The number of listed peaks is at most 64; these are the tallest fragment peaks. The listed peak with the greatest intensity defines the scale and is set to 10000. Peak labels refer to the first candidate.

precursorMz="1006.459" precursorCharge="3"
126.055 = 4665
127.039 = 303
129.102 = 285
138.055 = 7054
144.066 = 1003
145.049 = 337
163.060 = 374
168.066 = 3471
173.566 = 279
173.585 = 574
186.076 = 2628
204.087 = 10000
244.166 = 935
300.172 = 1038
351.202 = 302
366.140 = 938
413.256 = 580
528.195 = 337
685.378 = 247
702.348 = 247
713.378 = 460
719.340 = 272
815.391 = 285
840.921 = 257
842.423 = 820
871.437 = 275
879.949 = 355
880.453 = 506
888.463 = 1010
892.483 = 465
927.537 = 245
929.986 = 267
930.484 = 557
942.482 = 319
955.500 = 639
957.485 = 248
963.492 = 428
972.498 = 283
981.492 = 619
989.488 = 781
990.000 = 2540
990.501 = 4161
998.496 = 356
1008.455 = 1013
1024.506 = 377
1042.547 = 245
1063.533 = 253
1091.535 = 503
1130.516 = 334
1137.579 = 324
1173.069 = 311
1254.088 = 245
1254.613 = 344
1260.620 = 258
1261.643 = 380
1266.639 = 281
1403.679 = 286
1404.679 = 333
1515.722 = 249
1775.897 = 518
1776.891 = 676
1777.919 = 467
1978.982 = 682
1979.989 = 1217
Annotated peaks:
129.10	y1-H2O
138.06	HexNAc fragment
144.07	HexNAc fragment
168.07	HexNAc-2H2O
186.08	HexNAc-H2O
204.09	HexNAc
244.17	y2
300.17	b2
366.14	HexHexNAc
413.26	b3
528.20	Hex2HexNAc
713.38	b5
815.39	b14^2
842.42	b6
888.46	Y0^2
955.50	b7
990.00	Y1^2
990.50	Y1^2 isotope
1024.51	b8-H2O
1042.55	b8
1063.53	y10
1091.54	Y2^2
1260.62	b10
1515.72	b13-NH3
1775.90	Y0
1776.89	Y0 isotope
1978.98	Y1
1979.99	Y1 isotope
Leading candidate: LWLYHELSAFNGTPK with an N-glycan of about 1241 Da, composition not settled
Est. probability: 0.90
Could also be: none in contention

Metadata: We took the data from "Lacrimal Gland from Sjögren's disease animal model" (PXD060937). Sample species: Mus musculus. Protease used: trypsin. The instrument in this experiment was Orbitrap Fusion ETD; ions were fragmented by HCD.